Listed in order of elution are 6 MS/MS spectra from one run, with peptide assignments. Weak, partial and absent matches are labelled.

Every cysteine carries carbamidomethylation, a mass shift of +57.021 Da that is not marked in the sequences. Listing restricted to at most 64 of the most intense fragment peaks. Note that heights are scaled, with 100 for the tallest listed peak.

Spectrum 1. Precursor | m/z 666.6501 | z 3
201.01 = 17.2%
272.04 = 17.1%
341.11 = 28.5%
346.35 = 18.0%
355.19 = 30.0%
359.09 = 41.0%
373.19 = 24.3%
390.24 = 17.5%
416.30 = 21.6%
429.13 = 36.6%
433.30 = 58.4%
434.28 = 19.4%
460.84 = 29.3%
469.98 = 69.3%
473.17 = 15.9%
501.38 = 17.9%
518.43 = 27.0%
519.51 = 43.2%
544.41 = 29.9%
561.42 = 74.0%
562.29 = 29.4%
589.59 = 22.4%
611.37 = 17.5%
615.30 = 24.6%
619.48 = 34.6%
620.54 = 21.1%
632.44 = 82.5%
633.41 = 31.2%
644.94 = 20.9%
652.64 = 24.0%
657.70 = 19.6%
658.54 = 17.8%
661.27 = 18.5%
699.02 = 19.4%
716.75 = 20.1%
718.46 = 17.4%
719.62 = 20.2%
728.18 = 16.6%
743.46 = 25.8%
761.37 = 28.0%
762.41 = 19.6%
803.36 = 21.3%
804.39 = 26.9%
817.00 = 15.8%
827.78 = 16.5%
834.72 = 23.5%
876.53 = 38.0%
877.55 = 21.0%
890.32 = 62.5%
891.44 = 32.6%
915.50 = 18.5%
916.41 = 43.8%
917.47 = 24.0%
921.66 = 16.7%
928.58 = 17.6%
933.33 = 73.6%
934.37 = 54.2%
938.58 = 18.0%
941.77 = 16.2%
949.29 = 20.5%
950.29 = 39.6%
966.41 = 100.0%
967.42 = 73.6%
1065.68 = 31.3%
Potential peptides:
1. VGMGQKDSYVGDEAQSK(+43.01)R - probable, 90%
Elemental formula: C81H132N26O31S
Matched intensity: 52%
Bond coverage: 14 of 17
Fragment annotation: 346.35 (y2), 433.30 (y3), 561.42 (y4), 632.44 (y5), 761.37 (y6), 876.53 (y7), 933.33 (y8), 827.78 (y14(2+)), 921.66 (y16(2+)), 950.29 (y17(2+)), 473.17 (b5), 359.09 (b7(2+)), 803.36 (b8), 966.41 (b9), 1065.68 (b10), 619.48 (b12(2+)), 719.62 (b14(2+)), 416.30 (y3-NH3), 544.41 (y4-NH3), 743.46 (y6-H2O), 915.50 (y8-H2O), 434.28 (y3 isotope), 562.29 (y4 isotope), 633.41 (y5 isotope), 877.55 (y7 isotope), 934.37 (y8 isotope), 967.42 (b9 isotope)

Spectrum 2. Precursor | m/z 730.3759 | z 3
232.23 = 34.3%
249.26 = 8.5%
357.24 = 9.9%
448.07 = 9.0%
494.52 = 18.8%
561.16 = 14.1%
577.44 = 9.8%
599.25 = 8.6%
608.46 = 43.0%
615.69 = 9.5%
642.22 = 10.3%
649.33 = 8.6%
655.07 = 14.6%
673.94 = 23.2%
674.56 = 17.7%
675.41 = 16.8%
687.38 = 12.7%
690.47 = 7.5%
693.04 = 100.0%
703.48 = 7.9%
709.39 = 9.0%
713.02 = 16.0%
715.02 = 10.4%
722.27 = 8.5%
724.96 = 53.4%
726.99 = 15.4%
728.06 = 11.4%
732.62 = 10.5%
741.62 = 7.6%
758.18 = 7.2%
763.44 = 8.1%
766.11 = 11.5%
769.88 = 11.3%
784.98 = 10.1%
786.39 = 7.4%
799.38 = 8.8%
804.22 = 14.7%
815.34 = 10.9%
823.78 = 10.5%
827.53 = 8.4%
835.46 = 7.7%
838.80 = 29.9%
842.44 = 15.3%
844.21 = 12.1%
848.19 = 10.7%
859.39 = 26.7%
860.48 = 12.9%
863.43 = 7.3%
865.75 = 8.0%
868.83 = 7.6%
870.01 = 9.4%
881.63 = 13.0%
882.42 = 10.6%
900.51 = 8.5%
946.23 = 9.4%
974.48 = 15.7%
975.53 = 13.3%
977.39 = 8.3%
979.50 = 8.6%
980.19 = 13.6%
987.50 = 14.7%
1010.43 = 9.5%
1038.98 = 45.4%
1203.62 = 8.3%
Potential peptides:
1. IGGGNDKQGFPMKQGILTN(+0.98)GR - confident, 98%
Elemental formula: C93H153N29O30S
Matched intensity: 46%
Bond coverage: 12 of 20
Protein: Small ribosomal subunit protein eS6 (rps-6, Q9NEN6)
Location: 52-72
Fragment annotation: 232.23 (y2), 448.07 (y4), 561.16 (y5), 859.39 (y8), 987.50 (y9), 494.52 (y9(2+)), 608.46 (y11(2+)), 838.80 (y15(2+)), 1010.43 (y19(2+)), 1038.98 (y20(2+)), 693.04 (y20(3+)), 642.22 (b7), 827.53 (b9), 974.48 (b10), 758.18 (b15(2+)), 815.34 (b16(2+)), 979.50 (b19(2+)), 842.44 (y8-NH3), 799.38 (a9), 860.48 (y8 isotope)

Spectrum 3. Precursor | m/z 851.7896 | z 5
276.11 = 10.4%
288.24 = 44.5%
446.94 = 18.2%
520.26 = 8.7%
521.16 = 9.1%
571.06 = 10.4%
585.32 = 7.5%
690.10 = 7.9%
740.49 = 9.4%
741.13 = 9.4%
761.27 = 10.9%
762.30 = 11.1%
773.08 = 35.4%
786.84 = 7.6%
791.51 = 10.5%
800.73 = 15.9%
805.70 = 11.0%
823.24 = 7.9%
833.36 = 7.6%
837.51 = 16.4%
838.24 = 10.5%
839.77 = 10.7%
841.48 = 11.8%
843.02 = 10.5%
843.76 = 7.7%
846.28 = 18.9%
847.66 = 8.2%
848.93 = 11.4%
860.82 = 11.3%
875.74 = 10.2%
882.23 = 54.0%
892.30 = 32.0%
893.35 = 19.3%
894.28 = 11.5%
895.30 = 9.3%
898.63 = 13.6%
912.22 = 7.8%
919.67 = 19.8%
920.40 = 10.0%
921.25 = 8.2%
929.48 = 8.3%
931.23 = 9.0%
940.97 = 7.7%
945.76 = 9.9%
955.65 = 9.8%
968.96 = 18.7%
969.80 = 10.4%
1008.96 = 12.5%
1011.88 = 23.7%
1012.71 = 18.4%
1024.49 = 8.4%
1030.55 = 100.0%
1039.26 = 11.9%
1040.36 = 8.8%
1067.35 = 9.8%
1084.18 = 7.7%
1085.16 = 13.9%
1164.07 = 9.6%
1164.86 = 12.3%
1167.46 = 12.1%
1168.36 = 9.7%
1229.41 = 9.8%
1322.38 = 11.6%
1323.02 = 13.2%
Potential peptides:
1. FRCPEAMFQPSFLGMESAGIHETSYN(+0.98)SIM(+15.99)KCDIDIR - possible, 45%
2. FRCPEAMFQPSFLGMESAGIHETSYNSIM(+15.99)KCDIDIR isolated at M+1 - unlikely, 25%
3. anything else - unlikely, 30%
Either deamidation, or the instrument picked a heavier isotope.
Fragment annotation (top candidate): 288.24 (y2), 791.51 (y6), 773.08 (y12(2+)), 1085.16 (y18(2+)), 1164.07 (y20(2+)), 1323.02 (y23(2+)), 882.23 (y23(3+)), 968.96 (y25(3+)), 1030.55 (y27(3+)), 690.10 (b5), 761.27 (b6), 892.30 (b7), 446.94 (b7(2+)), 1039.26 (b8), 520.26 (b8(2+)), 1167.46 (b9), 276.11 (a2), 919.67 (y7 or y24(3+)), 893.35 (b7 isotope), 1040.36 (b8 isotope), 1168.36 (b9 isotope)

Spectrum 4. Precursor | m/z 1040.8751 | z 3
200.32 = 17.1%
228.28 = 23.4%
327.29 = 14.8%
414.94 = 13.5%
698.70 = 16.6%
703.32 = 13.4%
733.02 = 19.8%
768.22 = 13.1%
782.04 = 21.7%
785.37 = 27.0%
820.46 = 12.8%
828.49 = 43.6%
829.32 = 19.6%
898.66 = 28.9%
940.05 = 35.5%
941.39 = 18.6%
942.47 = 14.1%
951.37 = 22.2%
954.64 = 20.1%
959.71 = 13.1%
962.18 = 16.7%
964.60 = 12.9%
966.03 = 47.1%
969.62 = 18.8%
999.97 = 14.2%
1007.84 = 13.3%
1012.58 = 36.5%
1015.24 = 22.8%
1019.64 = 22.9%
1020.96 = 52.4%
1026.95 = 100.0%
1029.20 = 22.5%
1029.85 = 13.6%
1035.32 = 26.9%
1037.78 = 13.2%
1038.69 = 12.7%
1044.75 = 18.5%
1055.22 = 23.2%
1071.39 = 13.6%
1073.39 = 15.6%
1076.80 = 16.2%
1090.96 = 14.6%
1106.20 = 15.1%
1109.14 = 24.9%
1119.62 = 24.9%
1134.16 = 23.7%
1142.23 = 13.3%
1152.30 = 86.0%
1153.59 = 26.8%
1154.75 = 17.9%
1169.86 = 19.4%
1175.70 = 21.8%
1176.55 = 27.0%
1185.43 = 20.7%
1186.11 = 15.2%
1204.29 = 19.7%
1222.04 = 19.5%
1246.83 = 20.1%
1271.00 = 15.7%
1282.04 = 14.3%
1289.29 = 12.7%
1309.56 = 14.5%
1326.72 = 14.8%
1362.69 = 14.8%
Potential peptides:
1. NIVEAAAVRDIGDASAYTQYALPK(+43.01)LYHK - unlikely, 30%
2. NIVEAAAVRDIGDASAYTQYALPKLYHK(+43.01) - unlikely, 10%
3. anything else - possible, 60%
The doubt is over which residue is modified.
Fragment annotation (top candidate): 828.49 (y6), 414.94 (y6(2+)), 1012.58 (y8), 1175.70 (y9), 785.37 (y20(3+)), 228.28 (b2), 327.29 (b3), 698.70 (b14(2+)), 1055.22 (b20(2+)), 964.60 (b19-H2O(2+)), 733.02 (b15-H2O(2+) or y19(3+)), 829.32 (y6 isotope)

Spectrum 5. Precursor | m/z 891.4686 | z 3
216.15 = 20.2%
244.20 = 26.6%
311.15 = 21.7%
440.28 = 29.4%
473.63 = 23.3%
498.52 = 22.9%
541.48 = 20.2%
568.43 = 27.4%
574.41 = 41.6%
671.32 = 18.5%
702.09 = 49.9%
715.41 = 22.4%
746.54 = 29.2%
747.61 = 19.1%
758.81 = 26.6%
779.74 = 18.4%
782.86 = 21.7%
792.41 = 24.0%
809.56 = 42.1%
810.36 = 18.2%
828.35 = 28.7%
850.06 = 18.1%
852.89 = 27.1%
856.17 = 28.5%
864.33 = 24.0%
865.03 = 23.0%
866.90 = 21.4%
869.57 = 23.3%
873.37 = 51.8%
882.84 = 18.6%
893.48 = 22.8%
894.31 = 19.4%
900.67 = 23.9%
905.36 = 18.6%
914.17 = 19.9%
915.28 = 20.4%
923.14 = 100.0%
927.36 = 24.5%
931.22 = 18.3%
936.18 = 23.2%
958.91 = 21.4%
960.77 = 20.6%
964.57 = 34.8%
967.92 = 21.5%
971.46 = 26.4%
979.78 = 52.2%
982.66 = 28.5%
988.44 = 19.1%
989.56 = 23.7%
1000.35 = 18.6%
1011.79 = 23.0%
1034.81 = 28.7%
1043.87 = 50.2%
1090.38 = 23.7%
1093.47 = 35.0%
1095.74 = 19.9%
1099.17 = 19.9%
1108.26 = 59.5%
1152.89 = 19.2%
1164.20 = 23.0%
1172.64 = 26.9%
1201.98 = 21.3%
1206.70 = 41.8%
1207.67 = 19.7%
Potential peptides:
1. GGTLEEQIVQTNPVLEAFGN(+0.98)AKTVR - probable, 95%
Elemental formula: C116H190N32O40
Matched intensity: 47%
Bond coverage: 16 of 24
Protein: Myosin-3 (myo-3, P12844)
Location: 216-240
Fragment annotation: 574.41 (y5), 746.54 (y7), 893.48 (y8), 964.57 (y9), 1093.47 (y10), 1206.70 (y11), 702.09 (y13(2+)), 758.81 (y14(2+)), 809.56 (y15(2+)), 873.37 (y16(2+)), 923.14 (y17(2+)), 979.78 (y18(2+)), 1043.87 (y19(2+)), 1108.26 (y20(2+)), 1172.64 (y21(2+)), 216.15 (b3), 715.41 (b7), 828.35 (b8), 927.36 (b9), 311.15 (b4-H2O), 440.28 (b5-H2O), 1207.67 (y11 isotope)

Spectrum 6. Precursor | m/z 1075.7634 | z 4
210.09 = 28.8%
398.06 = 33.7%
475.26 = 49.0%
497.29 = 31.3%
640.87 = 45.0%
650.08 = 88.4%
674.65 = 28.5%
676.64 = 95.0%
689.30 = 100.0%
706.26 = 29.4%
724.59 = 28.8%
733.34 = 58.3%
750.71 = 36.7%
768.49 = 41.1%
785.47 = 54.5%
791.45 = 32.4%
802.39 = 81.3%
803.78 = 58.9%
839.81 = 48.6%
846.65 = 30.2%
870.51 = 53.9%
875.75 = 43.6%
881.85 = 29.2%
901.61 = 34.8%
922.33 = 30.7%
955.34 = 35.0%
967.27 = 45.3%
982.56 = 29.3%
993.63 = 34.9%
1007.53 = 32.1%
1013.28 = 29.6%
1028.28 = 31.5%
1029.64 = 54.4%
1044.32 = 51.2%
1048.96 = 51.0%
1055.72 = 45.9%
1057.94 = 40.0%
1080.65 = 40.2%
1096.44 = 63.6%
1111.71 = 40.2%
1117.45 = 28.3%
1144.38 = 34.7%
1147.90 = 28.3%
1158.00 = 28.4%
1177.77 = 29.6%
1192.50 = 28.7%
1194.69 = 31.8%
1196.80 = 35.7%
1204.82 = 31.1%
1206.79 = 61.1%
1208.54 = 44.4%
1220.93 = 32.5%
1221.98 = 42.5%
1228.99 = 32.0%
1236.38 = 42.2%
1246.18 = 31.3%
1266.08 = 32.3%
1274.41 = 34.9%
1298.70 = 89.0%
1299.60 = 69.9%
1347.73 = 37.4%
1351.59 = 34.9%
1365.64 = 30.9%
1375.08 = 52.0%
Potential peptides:
1. LCYVAHDFESELAAAASSSSLEK(+43.01)SYELPDGQVITIGNER - unlikely, 35%
2. anything else - likely, 65%
Fragment annotation: 475.26 (y4), 689.30 (y6), 802.39 (y7), 901.61 (y8), 1029.64 (y9), 1298.70 (y12), 706.26 (y13(2+)), 1347.73 (y25(2+)), 1147.90 (y32(3+)), 1351.59 (b11), 768.49 (b13(2+)), 1048.96 (b20(2+)), 1117.45 (b9-H2O), 210.09 (y3(2+) or b3-H2O(2+)), 1299.60 (y12 isotope)

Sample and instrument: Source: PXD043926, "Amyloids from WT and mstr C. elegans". Sample species: Caenorhabditis elegans. Recorded for this sample: strain: N2; genotype: wild type; material: whole worms; time: young adult; extract: amyloid enrichment (water-recovered, NaCl-precipitated insoluble fraction). Proteins were proteolysed with trypsin. Spectra were acquired by HCD fragmentation; the instrument was Orbitrap Fusion Lumos. Low-resolution MS/MS; allow 0.5 m/z on fragment masses.